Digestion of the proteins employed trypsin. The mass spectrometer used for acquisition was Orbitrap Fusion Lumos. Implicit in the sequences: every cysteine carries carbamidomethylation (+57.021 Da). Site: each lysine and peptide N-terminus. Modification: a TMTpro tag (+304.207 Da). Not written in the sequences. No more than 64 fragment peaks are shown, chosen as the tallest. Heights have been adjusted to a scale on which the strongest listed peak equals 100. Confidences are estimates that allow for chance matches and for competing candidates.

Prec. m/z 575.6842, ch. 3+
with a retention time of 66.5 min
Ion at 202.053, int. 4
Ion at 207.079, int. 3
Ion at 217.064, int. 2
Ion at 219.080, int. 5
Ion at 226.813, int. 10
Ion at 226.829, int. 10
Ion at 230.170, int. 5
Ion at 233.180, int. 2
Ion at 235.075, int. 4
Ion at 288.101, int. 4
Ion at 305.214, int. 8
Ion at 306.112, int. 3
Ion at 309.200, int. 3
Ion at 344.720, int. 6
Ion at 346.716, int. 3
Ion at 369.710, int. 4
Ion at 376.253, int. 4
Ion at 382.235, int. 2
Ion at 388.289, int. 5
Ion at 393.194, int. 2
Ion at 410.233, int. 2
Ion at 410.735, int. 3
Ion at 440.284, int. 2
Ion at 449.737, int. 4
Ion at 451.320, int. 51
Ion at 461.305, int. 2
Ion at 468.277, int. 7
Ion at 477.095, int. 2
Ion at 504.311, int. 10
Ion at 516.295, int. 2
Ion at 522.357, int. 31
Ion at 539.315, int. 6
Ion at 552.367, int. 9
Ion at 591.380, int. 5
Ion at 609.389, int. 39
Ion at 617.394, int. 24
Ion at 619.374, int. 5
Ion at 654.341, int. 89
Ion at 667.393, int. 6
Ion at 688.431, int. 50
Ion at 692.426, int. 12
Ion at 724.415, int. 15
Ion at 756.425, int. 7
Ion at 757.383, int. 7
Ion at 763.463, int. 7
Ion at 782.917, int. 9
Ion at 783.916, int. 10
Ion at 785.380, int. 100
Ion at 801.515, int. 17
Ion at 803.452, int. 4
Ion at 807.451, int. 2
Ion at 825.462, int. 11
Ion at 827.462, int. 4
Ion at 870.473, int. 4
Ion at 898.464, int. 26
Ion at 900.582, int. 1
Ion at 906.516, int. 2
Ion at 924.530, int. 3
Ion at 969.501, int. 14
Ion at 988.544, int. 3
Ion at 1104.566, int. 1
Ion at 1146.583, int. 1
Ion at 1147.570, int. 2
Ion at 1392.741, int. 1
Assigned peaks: 451.320 = y1, 688.431 = b5, 617.394 = b4, 801.515 = b6, 724.415 = y4, 825.462 = y5, 504.311 = b3, 552.367 = y2, 305.214 = cleaved tag, 667.393 = y3, 376.253 = b1, 924.530 = y6, 807.451 = y5-H2O, 906.516 = y6-H2O, 900.582 = b7
Interpretation: AAGIAIVTGDTK (99%)
PTMs: only the fixed ones
Formula: C64[13C]14H135N15[15N]4O23
Precursor error: -1.3 ppm
Order not fixed by the main ion series: A2-G3
Looks chimeric with: YADMLAM[+15.9949]SAK [z=3] - 522.357 = y2, 539.315 = b2, 609.389 = y3, 654.341 = b3, 756.425 = y4, 785.380 = b4, 827.462 = y5, 898.464 = b5, 969.501 = b6